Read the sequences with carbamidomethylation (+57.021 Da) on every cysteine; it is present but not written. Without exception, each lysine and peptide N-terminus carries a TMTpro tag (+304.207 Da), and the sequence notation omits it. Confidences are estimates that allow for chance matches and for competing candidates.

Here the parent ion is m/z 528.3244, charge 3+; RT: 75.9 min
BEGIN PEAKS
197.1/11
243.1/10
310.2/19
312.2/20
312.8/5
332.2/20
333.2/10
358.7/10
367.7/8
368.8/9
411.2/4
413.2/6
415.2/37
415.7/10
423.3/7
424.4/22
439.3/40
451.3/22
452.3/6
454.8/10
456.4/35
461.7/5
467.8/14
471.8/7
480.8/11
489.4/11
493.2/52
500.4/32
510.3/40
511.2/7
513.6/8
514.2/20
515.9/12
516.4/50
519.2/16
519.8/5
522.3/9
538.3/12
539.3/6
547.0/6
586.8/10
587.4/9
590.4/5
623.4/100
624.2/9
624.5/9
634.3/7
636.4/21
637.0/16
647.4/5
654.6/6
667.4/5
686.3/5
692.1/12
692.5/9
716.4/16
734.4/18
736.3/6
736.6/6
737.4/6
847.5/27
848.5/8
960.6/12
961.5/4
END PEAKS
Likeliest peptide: TAIGSLLPLHTR - high
PTMs: only the fixed ones
Chemical formula: C65[13C]7H124N18[15N]2O19
Calculated mass: 1581.9527 Da
Error: -0.8 ppm
Share of listed intensity explained: 36%
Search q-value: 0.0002
Residues the ladder does not order: T1-I3, P8-L9, T11-R12
Fragment annotation:
- y3, 413.2
- y5, 623.4
- y5 2+, 312.2
- y6, 736.3
- y6 2+, 368.8
- y9 3+, 332.2
- b3, 590.4
- b4, 647.4
- b5, 734.4
- b6, 847.5
- b6 2+, 424.4
- b7, 960.6
- b7 2+, 480.8
- b10 2+, 654.6
- b5-H2O, 716.4
- b6-H2O 2+, 415.2
- b7-H2O 2+, 471.8
- y5 M+1, 624.2
- b6 M+1, 848.5
- b7 M+1, 961.5

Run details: Biological source: Streptomyces formicae. The sample: material: whole-cell biomass; medium: SFM agar; time: 5 days growth. The enzyme used for digestion was trypsin. Measured on Orbitrap Eclipse (CID). Expect fragment mass errors of up to 0.5 m/z.